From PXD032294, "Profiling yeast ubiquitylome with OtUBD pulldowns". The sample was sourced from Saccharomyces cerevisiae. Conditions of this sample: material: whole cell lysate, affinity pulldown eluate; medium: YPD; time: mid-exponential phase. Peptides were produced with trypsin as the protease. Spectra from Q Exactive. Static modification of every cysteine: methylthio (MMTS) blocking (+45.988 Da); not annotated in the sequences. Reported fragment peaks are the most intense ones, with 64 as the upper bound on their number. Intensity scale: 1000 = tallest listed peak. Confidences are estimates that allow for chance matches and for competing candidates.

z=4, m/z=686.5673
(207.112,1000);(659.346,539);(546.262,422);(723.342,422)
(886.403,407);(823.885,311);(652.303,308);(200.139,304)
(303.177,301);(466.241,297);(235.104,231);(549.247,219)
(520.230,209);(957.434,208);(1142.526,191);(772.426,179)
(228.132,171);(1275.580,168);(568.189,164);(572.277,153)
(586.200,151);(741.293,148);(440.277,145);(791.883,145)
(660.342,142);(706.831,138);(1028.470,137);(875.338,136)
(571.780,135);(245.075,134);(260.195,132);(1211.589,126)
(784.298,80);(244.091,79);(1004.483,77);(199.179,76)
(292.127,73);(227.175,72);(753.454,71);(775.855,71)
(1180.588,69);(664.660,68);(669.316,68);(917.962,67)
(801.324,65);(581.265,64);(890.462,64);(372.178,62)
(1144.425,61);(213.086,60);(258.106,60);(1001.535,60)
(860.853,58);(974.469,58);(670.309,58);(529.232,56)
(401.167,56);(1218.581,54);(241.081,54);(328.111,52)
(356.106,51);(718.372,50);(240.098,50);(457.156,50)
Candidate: AYQEDETFLPHHGPSM[Oxidation]DLLNEQR
Match confidence: 90%
Alternative assignments: -
Chemical formula: C118H175N33O41S
Calculated monoisotopic mass: 2742.2344 Da
Explained intensity: 37%
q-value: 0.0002
Protein: Serine/threonine-protein kinase PSK1 (PSK1, P31374)
Organism: Saccharomyces cerevisiae
Neutral mass: 2742.240 Da
Order taken from the database: A1-Y2, Q3-E6, T7-L9, P10-H11, P14-D17, N20-E21, Q22-R23
What each peak is:
207.112	a2
235.104	b2
303.177	y2
372.178	internal PHH
529.232	y4-NH3
546.262	y4
659.346	y5
706.831	y12 2+
772.426	y6
791.883	y14-CH4SO 2+
823.885	y14 2+
1004.483	y17 2+
1218.581	y10
1275.580	y11